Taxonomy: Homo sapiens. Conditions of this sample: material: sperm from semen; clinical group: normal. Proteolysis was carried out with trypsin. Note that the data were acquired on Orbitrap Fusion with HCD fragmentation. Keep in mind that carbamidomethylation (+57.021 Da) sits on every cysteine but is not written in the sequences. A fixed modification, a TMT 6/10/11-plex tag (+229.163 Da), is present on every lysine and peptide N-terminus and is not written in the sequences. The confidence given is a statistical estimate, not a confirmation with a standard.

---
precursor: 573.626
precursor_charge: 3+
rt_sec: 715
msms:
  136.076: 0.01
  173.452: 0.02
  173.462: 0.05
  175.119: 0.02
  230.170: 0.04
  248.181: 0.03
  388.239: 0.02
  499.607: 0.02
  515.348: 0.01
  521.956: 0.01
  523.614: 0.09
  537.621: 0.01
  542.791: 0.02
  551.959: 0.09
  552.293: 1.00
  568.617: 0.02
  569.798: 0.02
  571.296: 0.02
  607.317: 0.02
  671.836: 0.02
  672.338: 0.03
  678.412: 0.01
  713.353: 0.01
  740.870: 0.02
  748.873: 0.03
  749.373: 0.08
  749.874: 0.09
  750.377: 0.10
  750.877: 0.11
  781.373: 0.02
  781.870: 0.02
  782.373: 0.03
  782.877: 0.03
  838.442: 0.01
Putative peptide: M(+15.99)EETQCYKR
Confidence: 0.90
Modifications: oxidation on M1 | Formula: C66[13C]8H121N17[15N]2O23S2 | Monoisotopic mass: 1717.8533 Da | Backbone bonds with an ion: 4 of 8 | Protein match: Coiled-coil domain-containing protein 81 (CCDC81, Q6ZN84) | Measured neutral mass: 1717.856 Da
Explained peaks: [(136.076, "Imm-Y"), (175.119, "y1"), (230.170, "intact tag"), (515.348, "y2-NH3"), (542.791, "y6++"), (552.293, "precursor-CH4SO+++"), (571.296, "b3-CH4SO"), (607.317, "y7++"), (671.836, "y8++"), (672.338, "b4-CH4SO"), (678.412, "y3-NH3"), (838.442, "y4-NH3")]